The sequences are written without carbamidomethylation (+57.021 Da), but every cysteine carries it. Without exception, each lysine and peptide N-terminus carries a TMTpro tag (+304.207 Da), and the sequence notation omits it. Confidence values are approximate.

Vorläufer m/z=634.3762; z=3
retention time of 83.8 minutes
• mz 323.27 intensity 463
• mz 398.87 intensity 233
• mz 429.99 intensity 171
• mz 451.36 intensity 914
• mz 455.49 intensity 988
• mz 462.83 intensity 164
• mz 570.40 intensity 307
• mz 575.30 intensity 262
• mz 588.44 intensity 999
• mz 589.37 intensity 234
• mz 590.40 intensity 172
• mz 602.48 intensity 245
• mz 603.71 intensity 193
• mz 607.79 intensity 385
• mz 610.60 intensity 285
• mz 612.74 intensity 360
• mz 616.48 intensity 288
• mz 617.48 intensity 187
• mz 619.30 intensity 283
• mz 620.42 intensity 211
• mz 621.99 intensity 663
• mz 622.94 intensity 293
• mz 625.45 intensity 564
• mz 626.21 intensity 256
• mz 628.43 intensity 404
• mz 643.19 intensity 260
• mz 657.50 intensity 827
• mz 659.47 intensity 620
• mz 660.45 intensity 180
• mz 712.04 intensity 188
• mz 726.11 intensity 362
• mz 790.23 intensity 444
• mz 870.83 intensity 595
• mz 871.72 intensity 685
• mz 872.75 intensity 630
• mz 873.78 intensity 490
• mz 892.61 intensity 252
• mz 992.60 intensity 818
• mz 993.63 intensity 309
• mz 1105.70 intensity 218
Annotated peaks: 451.36 y1 | 588.44 y2 | 659.47 y3 | 398.87 y4^2 | 455.49 y5^2 | 992.60 b7 | 1105.70 b8 | 621.99 b9^2 | 657.50 b10^2 | 726.11 b11^2 | 570.40 y2-H2O | 892.61 y5-NH3 | 628.43 prec-H2O^3 | 589.37 y2 13C | 660.45 y3 13C | 993.63 b7 13C
Matches:
  ALSTLSDLHAHK: 99%
Theoretical neutral mass: 1900.1027 Da; Precursor error: +2.1 ppm; Cleavages seen: 5 of 11; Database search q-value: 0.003; Peptide ends: one end was not made by the enzyme; Residues the ladder does not order: A1-D7

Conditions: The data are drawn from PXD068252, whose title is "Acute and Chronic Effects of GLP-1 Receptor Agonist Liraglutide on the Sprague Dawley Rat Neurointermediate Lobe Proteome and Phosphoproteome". The sample originates from Rattus norvegicus. Digest: trypsin. Setup: Orbitrap Fusion Lumos, CID. The fragment scans are low resolution (about ±0.5 m/z).